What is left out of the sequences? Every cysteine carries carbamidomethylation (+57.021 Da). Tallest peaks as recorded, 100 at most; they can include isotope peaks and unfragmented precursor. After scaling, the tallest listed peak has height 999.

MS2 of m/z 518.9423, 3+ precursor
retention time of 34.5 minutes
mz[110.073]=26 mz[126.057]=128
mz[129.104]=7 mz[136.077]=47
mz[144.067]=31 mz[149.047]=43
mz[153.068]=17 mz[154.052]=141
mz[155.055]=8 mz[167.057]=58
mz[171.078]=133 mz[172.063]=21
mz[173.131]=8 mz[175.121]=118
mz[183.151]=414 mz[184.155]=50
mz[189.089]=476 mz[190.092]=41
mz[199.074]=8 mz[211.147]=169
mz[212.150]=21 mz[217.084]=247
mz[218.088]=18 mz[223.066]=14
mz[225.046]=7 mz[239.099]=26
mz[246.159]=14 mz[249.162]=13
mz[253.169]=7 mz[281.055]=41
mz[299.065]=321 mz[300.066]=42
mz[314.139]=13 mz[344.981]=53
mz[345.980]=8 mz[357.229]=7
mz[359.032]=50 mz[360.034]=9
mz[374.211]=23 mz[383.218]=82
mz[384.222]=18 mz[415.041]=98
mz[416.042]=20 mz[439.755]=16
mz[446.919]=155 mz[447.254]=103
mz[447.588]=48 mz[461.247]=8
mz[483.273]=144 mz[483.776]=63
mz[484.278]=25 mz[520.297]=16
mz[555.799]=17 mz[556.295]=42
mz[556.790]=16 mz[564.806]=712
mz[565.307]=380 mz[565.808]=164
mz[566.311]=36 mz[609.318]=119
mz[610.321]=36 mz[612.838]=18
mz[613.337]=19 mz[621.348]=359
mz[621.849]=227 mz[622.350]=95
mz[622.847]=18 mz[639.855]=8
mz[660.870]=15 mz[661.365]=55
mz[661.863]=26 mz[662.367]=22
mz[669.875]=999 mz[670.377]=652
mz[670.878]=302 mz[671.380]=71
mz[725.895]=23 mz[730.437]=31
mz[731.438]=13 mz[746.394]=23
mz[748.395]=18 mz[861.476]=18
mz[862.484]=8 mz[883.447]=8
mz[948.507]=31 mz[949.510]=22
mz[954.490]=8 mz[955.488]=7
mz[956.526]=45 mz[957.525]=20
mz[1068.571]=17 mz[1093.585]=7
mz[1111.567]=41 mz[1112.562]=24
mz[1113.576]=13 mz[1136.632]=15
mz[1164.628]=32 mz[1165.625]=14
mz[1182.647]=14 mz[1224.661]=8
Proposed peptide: SEPLYSLRPEHAR
ID confidence: 0.99
Modified residues: none; Molecular formula: C68H107N21O21; Precursor mass error: +6.4 ppm; Explained intensity: 81%; Bond coverage: 9 of 12; Species: Homo sapiens; Order not shown by the fragments: S1-E2, L7-R8, P9-E10
Peak assignments:
imm(H)	110.073
imm(Y)	136.077
y1	175.121
int PL-CO	183.151
int PL-CO iso1	184.155
a2	189.089
a2 iso1	190.092
b2-H2O	199.074
int PL	211.147
int PL iso1	212.150
b2	217.084
b2 iso1	218.088
y2	246.159
b3	314.139
int SLR	357.229
y6-H2O^2	374.211
y3	383.218
y3 iso1	384.222
y7^2	439.755
y11^3	446.919
y11^3 iso1	447.254
y11^3 iso2	447.588
int PLYS	461.247
y8^2	483.273
y8^2 iso1	483.776
y8^2 iso2	484.278
int YSLR	520.297
y9-H2O^2	555.799
y9-NH3^2	556.295
y9^2	564.806
y9^2 iso1	565.307
y9^2 iso2	565.808
y9^2 iso3	566.311
y5	609.318
y5 iso1	610.321
y10-NH3^2	612.838
y10-NH3^2 iso1	613.337
y10^2	621.348
y10^2 iso1	621.849
y10^2 iso2	622.350
y10^2 iso3	622.847
y11-H2O^2	660.870
y11-NH3^2	661.365
y11-NH3^2 iso1	661.863
y11-NH3^2 iso2	662.367
y11^2	669.875
y11^2 iso1	670.377
y11^2 iso2	670.878
y11^2 iso3	671.380
int PLYSLR	730.437
int PLYSLR iso1	731.438
y6-NH3	748.395
y7-NH3	861.476
y7-NH3 iso1	862.484
y8-NH3	948.507
y8-NH3 iso1	949.510
y10-NH3	1224.661

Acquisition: Source organism: Homo sapiens. Peptides were fragmented with HCD.